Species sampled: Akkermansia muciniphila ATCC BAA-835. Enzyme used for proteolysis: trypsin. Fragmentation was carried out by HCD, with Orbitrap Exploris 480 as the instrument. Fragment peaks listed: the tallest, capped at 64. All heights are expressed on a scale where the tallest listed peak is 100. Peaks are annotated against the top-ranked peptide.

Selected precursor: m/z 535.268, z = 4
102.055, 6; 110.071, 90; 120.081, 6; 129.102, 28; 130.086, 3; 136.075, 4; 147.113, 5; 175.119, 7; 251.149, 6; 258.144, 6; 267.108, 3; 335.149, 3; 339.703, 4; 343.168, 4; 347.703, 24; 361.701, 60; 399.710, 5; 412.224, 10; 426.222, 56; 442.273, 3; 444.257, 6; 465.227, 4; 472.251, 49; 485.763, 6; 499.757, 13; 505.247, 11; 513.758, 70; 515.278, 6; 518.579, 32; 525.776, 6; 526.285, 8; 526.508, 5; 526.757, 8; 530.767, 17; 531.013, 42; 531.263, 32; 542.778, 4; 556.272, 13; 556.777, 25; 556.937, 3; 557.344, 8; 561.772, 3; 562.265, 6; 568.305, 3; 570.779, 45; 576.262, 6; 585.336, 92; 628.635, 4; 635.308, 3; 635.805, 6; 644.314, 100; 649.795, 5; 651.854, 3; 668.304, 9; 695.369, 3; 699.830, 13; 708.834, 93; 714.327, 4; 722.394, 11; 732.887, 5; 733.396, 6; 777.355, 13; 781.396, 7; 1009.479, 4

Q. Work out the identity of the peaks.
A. imm(E) (102.055); imm(H) (110.071); b2-NH3(2+) (120.081); y1 (175.119); int. LH (251.149); int. HE (267.108); y3 (335.149); y6(2+) (343.168); b6(2+) (361.701); y7(2+) (399.710); b7(2+) (426.222); a4 (444.257); y8(2+) (465.227); b4 (472.251); b8(2+) (499.757); y9-NH3(2+) (505.247); y9(2+) (513.758); y13(3+) (518.579); prec-H2O(4+) (530.767); prec-NH3(4+) (531.013); prec-NH3(4+) iso1 (531.263); y14(3+) (556.272); b9(2+) (556.777); a5 (557.344); y10-NH3(2+) (562.265); b5-NH3 (568.305); y10(2+) (570.779); b5 (585.336); y11-NH3(2+) (635.805); y11(2+) (644.314); y6-NH3 (668.304); y12-H2O(2+) (699.830); y12(2+) (708.834); b6 (722.394); y7-NH3 (781.396); y9-NH3 (1009.479)

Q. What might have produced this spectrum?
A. RVSELHEFNPMLGHRGCR
Confidence: near certain
Close rivals: none found

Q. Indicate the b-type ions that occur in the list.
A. b4, b5, b6, b7, b8 and b9.

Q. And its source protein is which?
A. Pyruvate, phosphate dikinase (Amuc_1974, B2UNS1), residues 691 to 708.

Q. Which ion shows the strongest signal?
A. The peak at m/z 644.314 is assigned to y11(2+), which represents the last 11 residues (FNPMLGHRGCR), charge 2+.

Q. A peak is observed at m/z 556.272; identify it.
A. For m/z 556.272, the assignment is y14(3+): the last 14 residues (LHEFNPMLGHRGCR), charge 3+.